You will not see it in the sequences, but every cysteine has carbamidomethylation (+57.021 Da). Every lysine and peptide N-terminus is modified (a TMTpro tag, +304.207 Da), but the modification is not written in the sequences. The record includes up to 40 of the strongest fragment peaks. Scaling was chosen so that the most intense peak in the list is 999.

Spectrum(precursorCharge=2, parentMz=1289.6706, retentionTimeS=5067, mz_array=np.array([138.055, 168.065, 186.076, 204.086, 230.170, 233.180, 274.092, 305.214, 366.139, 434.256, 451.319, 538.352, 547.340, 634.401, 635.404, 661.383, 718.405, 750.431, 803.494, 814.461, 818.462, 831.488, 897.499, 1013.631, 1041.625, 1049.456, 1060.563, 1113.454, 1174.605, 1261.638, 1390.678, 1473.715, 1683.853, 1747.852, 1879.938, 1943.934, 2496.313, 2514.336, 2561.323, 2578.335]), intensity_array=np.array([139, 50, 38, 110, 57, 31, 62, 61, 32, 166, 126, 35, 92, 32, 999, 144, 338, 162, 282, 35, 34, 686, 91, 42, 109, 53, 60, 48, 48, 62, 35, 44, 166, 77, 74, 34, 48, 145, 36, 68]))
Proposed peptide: ELNGLPIM[Oxidation]ESNYFDPSK (prob. 99%)
PTMs: oxidation on M8; Elemental formula: C103[13C]14H182N22[15N]4O36S; Mass error: -0.6 ppm; Cleavages seen: 15 of 16; Source protein: NADH dehydrogenase [ubiquinone] 1 beta subcomplex subunit 11, mitochondrial (Ndufb11, A6JZT7); Protein's organism: Rattus norvegicus; Neutral mass: 2577.327 Da
Ion assignments:
m/z 451.32: y1
m/z 538.35: y2
m/z 635.40: y3
m/z 750.43: y4
m/z 897.50: y5
m/z 1060.56: y6
m/z 1174.61: y7
m/z 1261.64: y8
m/z 1390.68: y9
m/z 1747.85: y12
m/z 434.26: b1
m/z 547.34: b2
m/z 661.38: b3
m/z 718.41: b4
m/z 831.49: b5
m/z 1041.63: b7
m/z 1943.93: b14
m/z 1473.72: y10-64
m/z 1683.85: y12-64
m/z 814.46: b5-17
m/z 1879.94: b14-64
m/z 803.49: a5
m/z 1013.63: a7
m/z 2578.34: precursor
m/z 305.21: intact tag

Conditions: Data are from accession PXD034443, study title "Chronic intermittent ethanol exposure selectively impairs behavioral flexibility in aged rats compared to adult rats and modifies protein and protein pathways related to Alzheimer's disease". Organism(s): Rattus norvegicus. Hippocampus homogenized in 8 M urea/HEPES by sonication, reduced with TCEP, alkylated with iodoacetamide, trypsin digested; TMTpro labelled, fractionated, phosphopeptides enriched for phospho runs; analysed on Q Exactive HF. The digesting enzyme was trypsin. Recorded on Q Exactive HF.